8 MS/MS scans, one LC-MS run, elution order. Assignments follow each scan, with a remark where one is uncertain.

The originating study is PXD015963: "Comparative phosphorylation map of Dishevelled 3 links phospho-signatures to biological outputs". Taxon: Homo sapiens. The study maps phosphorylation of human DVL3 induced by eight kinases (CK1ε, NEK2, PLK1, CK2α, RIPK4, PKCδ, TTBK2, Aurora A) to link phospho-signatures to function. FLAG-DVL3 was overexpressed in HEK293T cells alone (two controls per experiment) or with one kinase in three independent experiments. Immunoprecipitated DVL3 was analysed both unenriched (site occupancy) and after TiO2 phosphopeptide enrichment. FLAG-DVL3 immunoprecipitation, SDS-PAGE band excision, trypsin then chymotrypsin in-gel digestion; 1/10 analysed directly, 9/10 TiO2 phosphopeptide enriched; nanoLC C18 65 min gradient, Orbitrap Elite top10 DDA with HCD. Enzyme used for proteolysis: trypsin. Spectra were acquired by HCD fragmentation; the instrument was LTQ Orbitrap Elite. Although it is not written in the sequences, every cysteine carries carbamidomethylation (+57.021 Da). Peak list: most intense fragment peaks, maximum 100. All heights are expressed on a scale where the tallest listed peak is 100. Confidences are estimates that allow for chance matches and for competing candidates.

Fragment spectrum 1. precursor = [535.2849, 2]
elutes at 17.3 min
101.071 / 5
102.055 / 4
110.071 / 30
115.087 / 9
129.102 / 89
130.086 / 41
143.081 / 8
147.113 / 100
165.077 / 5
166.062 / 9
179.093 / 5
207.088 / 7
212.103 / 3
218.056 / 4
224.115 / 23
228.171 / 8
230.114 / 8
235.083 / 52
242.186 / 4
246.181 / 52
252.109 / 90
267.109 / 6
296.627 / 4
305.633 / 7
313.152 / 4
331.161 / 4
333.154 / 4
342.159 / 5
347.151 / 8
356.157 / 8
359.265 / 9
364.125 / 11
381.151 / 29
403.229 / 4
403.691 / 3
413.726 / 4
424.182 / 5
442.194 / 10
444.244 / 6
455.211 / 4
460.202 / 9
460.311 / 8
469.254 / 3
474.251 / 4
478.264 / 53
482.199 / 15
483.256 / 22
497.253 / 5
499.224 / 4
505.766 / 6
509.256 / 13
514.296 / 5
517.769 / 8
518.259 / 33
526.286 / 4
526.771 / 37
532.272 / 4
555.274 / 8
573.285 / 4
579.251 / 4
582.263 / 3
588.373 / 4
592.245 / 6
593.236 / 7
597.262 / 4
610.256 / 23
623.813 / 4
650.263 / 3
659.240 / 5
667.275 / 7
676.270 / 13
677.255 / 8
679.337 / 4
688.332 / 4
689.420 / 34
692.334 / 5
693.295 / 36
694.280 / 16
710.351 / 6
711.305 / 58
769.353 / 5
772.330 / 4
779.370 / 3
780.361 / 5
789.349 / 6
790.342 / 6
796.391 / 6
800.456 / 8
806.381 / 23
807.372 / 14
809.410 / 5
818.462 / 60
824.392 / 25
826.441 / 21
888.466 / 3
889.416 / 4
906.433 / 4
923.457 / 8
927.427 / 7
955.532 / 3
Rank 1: NHETQTLVK (high)
Error: -1.1 ppm
Intensity explained: 75%
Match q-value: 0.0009
Fragment ions:
147.113 → y1
246.181 → y2
359.265 → y3
460.311 → y4
588.373 → y5
689.420 → y6
818.462 → y7
478.264 → y8 2+
252.109 → b2
381.151 → b3
482.199 → b4
610.256 → b5
305.633 → b5 2+
711.305 → b6
356.157 → b6 2+
824.392 → b7
923.457 → b8
129.102 → y1-H2O
130.086 → y1-NH3
228.171 → y2-H2O
800.456 → y7-H2O
469.254 → y8-H2O 2+
235.083 → b2-NH3
364.125 → b3-NH3
592.245 → b5-H2O
593.236 → b5-NH3
296.627 → b5-H2O 2+
693.295 → b6-H2O
694.280 → b6-NH3
347.151 → b6-H2O 2+
806.381 → b7-H2O
403.691 → b7-H2O 2+
906.433 → b8-NH3
224.115 → a2
582.263 → a5
796.391 → a7
526.286 → prec-H2O 2+
526.771 → prec-NH3 2+
212.103 → int. TQ-H2O
230.114 → int. TQ
267.109 → int. HE
313.152 → int. TQT-H2O
331.161 → int. TQT
444.244 → int. TQTL
460.202 → int. ETQT
101.071 → imm. Q
102.055 → imm. E
110.071 → imm. H

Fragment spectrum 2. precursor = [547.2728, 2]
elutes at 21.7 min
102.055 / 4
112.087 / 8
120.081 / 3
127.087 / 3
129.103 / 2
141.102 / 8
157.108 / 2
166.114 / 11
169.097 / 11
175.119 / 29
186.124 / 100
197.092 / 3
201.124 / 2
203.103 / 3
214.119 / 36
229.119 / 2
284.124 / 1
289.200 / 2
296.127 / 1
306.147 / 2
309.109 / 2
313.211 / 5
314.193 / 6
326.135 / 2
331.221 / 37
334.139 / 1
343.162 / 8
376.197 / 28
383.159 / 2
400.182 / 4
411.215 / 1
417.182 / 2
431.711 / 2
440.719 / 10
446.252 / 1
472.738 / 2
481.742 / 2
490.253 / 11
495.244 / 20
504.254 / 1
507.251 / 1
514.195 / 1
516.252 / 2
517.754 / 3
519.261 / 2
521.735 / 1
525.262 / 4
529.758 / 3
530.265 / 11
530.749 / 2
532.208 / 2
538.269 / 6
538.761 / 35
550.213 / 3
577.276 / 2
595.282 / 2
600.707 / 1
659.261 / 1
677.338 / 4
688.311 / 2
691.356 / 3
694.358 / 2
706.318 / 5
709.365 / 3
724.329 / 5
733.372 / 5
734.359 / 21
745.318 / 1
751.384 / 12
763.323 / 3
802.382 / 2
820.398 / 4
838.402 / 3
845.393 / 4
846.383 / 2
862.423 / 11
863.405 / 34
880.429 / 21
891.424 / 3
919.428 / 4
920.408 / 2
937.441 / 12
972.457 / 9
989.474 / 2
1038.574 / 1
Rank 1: NVEGFTDRR (high)
Error: -0.2 ppm
Intensity explained: 75%
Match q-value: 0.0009
Fragment ions:
175.119 → y1
331.221 → y2
446.252 → y3
694.358 → y5
751.384 → y6
376.197 → y6 2+
880.429 → y7
440.719 → y7 2+
490.253 → y8 2+
214.119 → b2
343.162 → b3
400.182 → b4
763.323 → b7
919.428 → b8
157.108 → y1-H2O
313.211 → y2-H2O
314.193 → y2-NH3
530.265 → y4-NH3
677.338 → y5-NH3
733.372 → y6-H2O
734.359 → y6-NH3
862.423 → y7-H2O
863.405 → y7-NH3
431.711 → y7-H2O 2+
481.742 → y8-NH3 2+
197.092 → b2-NH3
326.135 → b3-NH3
383.159 → b4-NH3
745.318 → b7-H2O
186.124 → a2
538.269 → prec-H2O 2+
538.761 → prec-NH3 2+
201.124 → int. VE-CO
229.119 → int. VE
306.147 → int. GFT
334.139 → int. EGF
102.055 → imm. E
112.087 → imm. R-NH3
120.081 → imm. F

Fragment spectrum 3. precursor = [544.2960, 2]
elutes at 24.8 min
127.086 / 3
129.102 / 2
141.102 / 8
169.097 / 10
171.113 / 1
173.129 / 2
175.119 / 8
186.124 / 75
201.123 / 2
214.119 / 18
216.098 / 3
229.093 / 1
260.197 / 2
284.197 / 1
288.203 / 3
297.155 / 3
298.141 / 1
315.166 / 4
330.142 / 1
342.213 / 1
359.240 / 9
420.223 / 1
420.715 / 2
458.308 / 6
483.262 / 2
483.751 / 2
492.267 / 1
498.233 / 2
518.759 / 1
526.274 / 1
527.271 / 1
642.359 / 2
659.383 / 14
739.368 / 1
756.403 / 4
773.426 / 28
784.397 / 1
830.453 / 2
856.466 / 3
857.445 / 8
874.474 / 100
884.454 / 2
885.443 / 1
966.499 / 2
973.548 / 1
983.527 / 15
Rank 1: NVTNNSVALR (high)
Error: -0.7 ppm
Intensity explained: 83%
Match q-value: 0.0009
Fragment ions:
175.119 → y1
288.203 → y2
359.240 → y3
458.308 → y4
659.383 → y6
773.426 → y7
874.474 → y8
973.548 → y9
214.119 → b2
315.166 → b3
342.213 → y3-NH3
642.359 → y6-NH3
756.403 → y7-NH3
856.466 → y8-H2O
857.445 → y8-NH3
297.155 → b3-H2O
298.141 → b3-NH3
186.124 → a2
171.113 → int. VA
173.129 → int. VT-CO
201.123 → int. VT
216.098 → int. TN
229.093 → int. NN
284.197 → int. VAL
330.142 → int. TNN

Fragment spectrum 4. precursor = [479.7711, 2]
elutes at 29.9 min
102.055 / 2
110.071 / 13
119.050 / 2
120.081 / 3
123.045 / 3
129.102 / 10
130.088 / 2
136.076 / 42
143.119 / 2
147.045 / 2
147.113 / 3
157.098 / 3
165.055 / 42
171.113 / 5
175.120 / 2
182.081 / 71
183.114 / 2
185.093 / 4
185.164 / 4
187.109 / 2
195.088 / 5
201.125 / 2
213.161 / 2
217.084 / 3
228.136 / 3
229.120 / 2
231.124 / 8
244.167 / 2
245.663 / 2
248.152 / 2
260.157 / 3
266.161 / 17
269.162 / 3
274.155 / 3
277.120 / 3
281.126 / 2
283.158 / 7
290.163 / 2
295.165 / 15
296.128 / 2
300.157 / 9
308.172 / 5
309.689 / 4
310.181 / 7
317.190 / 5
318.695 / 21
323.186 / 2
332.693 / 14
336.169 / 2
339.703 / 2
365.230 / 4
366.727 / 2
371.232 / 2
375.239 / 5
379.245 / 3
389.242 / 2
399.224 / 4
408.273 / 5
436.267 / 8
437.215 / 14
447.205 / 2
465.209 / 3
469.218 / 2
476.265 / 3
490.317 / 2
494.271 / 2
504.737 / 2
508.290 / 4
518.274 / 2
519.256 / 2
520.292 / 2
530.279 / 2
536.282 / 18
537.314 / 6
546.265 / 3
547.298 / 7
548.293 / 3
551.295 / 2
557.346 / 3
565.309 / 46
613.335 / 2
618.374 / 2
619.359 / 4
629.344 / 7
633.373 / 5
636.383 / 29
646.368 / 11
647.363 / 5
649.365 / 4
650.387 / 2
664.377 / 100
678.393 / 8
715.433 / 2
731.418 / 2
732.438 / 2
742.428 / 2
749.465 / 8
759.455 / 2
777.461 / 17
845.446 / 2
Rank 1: KHGLEVIY (high)
Error: -0.8 ppm
Intensity explained: 64%
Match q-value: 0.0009
Fragment ions:
182.081 → y1
295.165 → y2
266.161 → b2
323.186 → b3
436.267 → b4
565.309 → b5
283.158 → b5 2+
664.377 → b6
332.693 → b6 2+
777.461 → b7
248.152 → b2-H2O
547.298 → b5-H2O
274.155 → b5-H2O 2+
646.368 → b6-H2O
759.455 → b7-H2O
408.273 → a4
537.314 → a5
636.383 → a6
749.465 → a7
143.119 → int. GL-CO
171.113 → int. GL
185.164 → int. VI-CO
195.088 → int. HG
201.125 → int. EV-CO
213.161 → int. VI
229.120 → int. EV
300.157 → int. GLE
308.172 → int. HGL
399.224 → int. GLEV
437.215 → int. HGLE
102.055 → imm. E
110.071 → imm. H
136.076 → imm. Y

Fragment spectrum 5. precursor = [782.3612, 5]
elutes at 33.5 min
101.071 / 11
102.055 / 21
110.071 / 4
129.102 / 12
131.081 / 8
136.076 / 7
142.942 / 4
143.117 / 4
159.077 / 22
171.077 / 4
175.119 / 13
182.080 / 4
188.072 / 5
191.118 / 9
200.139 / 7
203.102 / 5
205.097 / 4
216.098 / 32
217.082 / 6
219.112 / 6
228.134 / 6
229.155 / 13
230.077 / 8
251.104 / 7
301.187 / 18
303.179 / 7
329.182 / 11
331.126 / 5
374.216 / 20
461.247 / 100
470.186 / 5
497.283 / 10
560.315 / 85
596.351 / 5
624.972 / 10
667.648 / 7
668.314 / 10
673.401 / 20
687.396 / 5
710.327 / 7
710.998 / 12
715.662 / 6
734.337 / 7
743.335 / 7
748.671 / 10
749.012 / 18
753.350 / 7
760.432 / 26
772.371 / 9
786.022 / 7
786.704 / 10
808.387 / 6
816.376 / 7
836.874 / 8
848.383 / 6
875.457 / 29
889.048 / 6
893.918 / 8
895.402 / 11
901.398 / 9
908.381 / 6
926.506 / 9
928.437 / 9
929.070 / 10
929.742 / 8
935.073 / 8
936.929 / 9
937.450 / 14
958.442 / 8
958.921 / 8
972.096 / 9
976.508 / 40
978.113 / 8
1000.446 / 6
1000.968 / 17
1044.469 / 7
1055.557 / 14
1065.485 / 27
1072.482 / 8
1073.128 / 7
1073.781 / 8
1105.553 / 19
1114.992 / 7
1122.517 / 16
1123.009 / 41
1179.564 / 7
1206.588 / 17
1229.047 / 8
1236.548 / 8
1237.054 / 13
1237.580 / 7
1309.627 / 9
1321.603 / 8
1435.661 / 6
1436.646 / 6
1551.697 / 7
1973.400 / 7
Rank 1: TGGIGDSRPPSFHPHAGGGSQEN[Deamidated]LDNDTETDSLVSAQR (low) or TGGIGDSRPPSFHPHAGGGSQENLDNDTETDSLVSAQR at M+1 (very low) or TGGIGDSRPPSFHPHAGGGSQENLDN[Deamidated]DTETDSLVSAQR (very low)
Fragment ions for the leading candidate:
175.119 → y1
303.179 → y2
374.216 → y3
461.247 → y4
560.315 → y5
673.401 → y6
760.432 → y7
875.457 → y8
976.508 → y9
1105.553 → y10
1206.588 → y11
1321.603 → y12
1435.661 → y13
159.077 → b2
216.098 → b3
329.182 → b4
1309.627 → b13
772.371 → b15 2+
936.929 → b20 2+
624.972 → b20 3+
1000.968 → b21 2+
667.648 → b21 3+
1065.485 → b22 2+
1123.009 → b23 2+
749.012 → b23 3+
1179.564 → b24 2+
786.704 → b24 3+
1237.054 → b25 2+
901.398 → b27 3+
935.073 → b28 3+
978.113 → b29 3+
928.437 → b20-NH3 2+
131.081 → a2
301.187 → a4
217.082 → int. DT
228.134 → int. GGI
230.077 → int. DN
331.126 → int. NDT
101.071 → imm. Q
102.055 → imm. E
110.071 → imm. H

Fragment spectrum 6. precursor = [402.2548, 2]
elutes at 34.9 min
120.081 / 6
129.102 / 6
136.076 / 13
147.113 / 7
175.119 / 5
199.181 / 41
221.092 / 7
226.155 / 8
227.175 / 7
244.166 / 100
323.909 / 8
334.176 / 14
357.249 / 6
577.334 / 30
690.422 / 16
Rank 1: LLGYIPK (high)
Error: -0.3 ppm
Intensity explained: 93%
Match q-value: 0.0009
Fragment ions:
147.113 → y1
244.166 → y2
357.249 → y3
577.334 → y5
690.422 → y6
227.175 → b2
129.102 → y1-H2O
226.155 → y2-H2O
199.181 → a2
221.092 → int. GY
334.176 → int. LGY
136.076 → imm. Y

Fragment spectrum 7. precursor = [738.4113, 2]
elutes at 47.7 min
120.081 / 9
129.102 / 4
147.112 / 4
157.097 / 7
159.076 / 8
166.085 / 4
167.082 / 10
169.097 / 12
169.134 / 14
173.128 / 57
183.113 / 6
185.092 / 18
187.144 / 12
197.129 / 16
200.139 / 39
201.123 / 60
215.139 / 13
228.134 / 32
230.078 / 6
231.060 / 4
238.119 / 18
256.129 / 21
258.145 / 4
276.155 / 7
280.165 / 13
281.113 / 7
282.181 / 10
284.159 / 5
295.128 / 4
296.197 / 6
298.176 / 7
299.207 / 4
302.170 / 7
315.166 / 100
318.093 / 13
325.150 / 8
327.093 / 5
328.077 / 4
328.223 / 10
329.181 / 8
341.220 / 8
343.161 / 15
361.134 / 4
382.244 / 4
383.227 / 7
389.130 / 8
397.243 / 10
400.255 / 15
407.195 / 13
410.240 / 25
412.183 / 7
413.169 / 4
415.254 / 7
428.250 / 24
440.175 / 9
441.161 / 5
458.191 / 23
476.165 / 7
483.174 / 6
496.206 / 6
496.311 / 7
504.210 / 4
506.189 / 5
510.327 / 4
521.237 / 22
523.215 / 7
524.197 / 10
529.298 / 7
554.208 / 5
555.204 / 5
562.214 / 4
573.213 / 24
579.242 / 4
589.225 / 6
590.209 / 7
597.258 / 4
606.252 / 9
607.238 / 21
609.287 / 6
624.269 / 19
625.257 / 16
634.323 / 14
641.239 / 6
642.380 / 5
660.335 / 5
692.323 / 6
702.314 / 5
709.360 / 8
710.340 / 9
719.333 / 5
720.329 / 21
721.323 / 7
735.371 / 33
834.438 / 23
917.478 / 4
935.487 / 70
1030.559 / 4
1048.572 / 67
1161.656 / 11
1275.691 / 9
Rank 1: SLNIITVTLNMEK (high)
Error: +1.0 ppm
Intensity explained: 57%
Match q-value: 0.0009
Fragment ions:
147.112 → y1
276.155 → y2
407.195 → y3
521.237 → y4
634.323 → y5
735.371 → y6
834.438 → y7
935.487 → y8
1048.572 → y9
1161.656 → y10
1275.691 → y11
201.123 → b2
315.166 → b3
428.250 → b4
642.380 → b6
129.102 → y1-H2O
258.145 → y2-H2O
504.210 → y4-NH3
917.478 → y8-H2O
1030.559 → y9-H2O
183.113 → b2-H2O
410.240 → b4-H2O
173.128 → a2
400.255 → a4
187.144 → int. IT-CO
197.129 → int. IT-H2O
200.139 → int. LN-CO
215.139 → int. IT
228.134 → int. LN
284.159 → int. TVT-H2O
302.170 → int. TVT
328.223 → int. IIT
329.181 → int. TLN
341.220 → int. LNI
415.254 → int. ITVT

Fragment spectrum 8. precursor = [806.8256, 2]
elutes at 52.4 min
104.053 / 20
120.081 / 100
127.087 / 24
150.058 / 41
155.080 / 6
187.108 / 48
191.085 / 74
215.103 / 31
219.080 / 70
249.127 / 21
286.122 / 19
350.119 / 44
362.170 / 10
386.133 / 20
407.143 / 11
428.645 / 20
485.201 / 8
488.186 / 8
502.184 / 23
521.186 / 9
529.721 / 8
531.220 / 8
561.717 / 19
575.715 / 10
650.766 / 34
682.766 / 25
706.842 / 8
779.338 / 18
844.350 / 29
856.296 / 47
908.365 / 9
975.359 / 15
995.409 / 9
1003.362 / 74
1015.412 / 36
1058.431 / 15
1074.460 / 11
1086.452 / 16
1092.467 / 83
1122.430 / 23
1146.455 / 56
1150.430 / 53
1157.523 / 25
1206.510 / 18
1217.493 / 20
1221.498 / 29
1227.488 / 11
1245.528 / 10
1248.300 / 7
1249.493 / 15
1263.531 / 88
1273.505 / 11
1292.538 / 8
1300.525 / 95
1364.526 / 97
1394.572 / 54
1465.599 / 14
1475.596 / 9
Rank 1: M[Oxidation]AMGNPSEFFVDVM + a sodium ion in place of a proton (+21.982 Da) (site open) (fairly high)
Fragment ions:
150.058 → y1
249.127 → y2
995.409 → y8
1092.467 → y9
1206.510 → y10
1263.531 → y11
1394.572 → y12
1465.599 → y13
219.080 → b2
350.119 → b3
407.143 → b4
521.186 → b5
856.296 → b8
1003.362 → b9
1150.430 → b10
1249.493 → b11
1364.526 → b12
1074.460 → y9-H2O
1245.528 → y11-H2O
155.080 → b2-CH4SO
286.122 → b3-CH4SO
1300.525 → b12-CH4SO
191.085 → a2
1122.430 → a10
1221.498 → a11
187.108 → int. VD-CO
215.103 → int. VD
362.170 → int. FVD
386.133 → int. SE[Cation:Na]F
104.053 → imm. M
120.081 → imm. F